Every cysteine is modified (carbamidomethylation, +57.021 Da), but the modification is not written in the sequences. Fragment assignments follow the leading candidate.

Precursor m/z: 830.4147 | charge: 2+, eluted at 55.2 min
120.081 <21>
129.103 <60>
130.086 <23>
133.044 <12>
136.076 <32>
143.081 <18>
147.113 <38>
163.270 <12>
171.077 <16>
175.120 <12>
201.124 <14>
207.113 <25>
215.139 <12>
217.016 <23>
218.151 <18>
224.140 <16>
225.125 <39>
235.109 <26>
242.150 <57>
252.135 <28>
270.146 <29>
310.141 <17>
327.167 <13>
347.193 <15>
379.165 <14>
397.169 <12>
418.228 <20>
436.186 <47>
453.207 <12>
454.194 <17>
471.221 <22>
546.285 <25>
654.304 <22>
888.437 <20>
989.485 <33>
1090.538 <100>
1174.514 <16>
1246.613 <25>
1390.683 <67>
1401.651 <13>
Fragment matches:
m/z 1090.54: y(10)
m/z 1390.68: y(14)
m/z 129.10: y(1)-H2O
m/z 242.15: a(2)
m/z 147.11: y(1)
m/z 989.49: y(9)
m/z 270.15: b(2)
m/z 252.14: b(2)-H2O
m/z 1246.61: y(12)
m/z 546.29: y(5)
m/z 130.09: y(1)-NH3
m/z 471.22: b(5)
m/z 654.30: b(7)-NH3
m/z 418.23: y(4)
m/z 888.44: y(8)
m/z 143.08: a(1)
m/z 218.15: y(2)
m/z 310.14: b(3)-NH3
m/z 454.19: b(5)-NH3
m/z 171.08: b(1)
m/z 347.19: y(3)
m/z 201.12: y(2)-NH3
m/z 327.17: b(3)
m/z 397.17: b(4)-NH3
m/z 453.21: b(5)-H2O
Best candidate: [+42.0106]-QVGSGVTTDQVQAEAK - likely

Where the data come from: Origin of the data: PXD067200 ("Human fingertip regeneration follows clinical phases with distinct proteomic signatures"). This sample is of Homo sapiens origin. Sample details: material: wound fluid; clinical group: fingertip amputation wound; treatment: silicone finger cap. The peptides result from digestion with trypsin. MS used: Q Exactive HF.